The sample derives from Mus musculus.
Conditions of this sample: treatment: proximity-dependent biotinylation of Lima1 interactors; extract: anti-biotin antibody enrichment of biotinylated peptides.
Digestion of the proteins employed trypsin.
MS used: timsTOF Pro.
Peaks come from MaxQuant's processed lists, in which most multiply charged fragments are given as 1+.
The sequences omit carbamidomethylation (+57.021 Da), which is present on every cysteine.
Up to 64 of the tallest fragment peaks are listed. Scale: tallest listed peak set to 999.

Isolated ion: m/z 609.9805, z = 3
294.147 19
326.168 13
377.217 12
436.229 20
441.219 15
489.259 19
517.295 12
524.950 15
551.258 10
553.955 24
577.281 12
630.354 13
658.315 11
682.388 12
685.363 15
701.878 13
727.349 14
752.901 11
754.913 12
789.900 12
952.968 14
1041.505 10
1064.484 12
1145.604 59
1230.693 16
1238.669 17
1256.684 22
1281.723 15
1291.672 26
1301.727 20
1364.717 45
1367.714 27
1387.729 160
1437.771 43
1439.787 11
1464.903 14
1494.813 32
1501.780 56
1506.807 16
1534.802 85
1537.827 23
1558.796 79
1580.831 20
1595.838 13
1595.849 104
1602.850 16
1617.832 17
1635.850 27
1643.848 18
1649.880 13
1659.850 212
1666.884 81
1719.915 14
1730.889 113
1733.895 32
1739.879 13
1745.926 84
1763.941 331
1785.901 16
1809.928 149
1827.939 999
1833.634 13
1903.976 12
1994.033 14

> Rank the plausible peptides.
  PATGHSLRPLDIEFM[Oxidation]K - highly likely

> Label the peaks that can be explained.
294.147 is y2, 326.168 is PLD internal, 377.217 is y3-CH4SO, 441.219 is y3, 551.258 is b6, 553.955 is y14+++, 685.363 is b13-H2O++, 1145.604 is b11, 1364.717 is y11, 1387.729 is b13, 1494.813 is y13-CH4SO, 1501.780 is y12, 1506.807 is a14, 1534.802 is b14, 1558.796 is y13, 1595.849 is y14-CH4SO, 1617.832 is b15-CH4SO, 1659.850 is y14, 1666.884 is y15-CH4SO, 1730.889 is y15, 1827.939 is precursor